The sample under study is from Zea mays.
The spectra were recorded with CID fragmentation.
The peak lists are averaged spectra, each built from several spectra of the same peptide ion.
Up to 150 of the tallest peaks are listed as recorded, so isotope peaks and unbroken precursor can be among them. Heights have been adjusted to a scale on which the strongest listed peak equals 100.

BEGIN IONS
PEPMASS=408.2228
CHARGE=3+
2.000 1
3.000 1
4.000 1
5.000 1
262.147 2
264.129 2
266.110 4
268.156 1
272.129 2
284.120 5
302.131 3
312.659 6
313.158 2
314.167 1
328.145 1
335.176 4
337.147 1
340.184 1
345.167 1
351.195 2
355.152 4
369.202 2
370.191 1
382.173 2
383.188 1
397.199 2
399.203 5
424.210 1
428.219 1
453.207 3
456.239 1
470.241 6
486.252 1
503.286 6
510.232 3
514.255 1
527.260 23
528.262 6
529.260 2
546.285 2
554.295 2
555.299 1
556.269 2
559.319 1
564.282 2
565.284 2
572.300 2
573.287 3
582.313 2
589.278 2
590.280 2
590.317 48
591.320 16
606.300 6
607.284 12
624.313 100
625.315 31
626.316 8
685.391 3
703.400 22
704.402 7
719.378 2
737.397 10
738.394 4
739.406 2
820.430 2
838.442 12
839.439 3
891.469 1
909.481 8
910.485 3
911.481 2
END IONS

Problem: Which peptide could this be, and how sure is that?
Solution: LAEATLPGAHSR
Match probability: 99%

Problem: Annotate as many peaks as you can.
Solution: 624.313 (y6) | 625.315 (y6+i) | 527.260 (y5) | 607.284 (y6-NH3) | 838.442 (y8) | 737.397 (y7) | 909.481 (y9) | 626.316 (y6+2i) | 312.659 (y6²⁺) | 606.300 (y6-H2O) | 470.241 (y4) | 528.262 (y5+i) | 284.120 (internal-EAT-H2O) | 399.203 (y3) | 738.394 (y7+i) | 510.232 (y5-NH3) | 839.439 (y8+i) | 910.485 (y9+i) | 302.131 (internal-EAT) | 453.207 (y4-NH3) | 313.158 (y6²⁺+i) | 546.285 (y11-H2O²⁺) | 719.378 (y7-H2O) | 382.173 (y3-NH3) | 262.147 (y2) | 820.430 (y8-H2O) | 264.129 (y5²⁺) | 739.406 (y7+2i) | 369.202 (y7²⁺) | 529.260 (y5+2i) | 911.481 (y9+2i) | 314.167 (b3) | 486.252 (b5) | 891.469 (y9-H2O)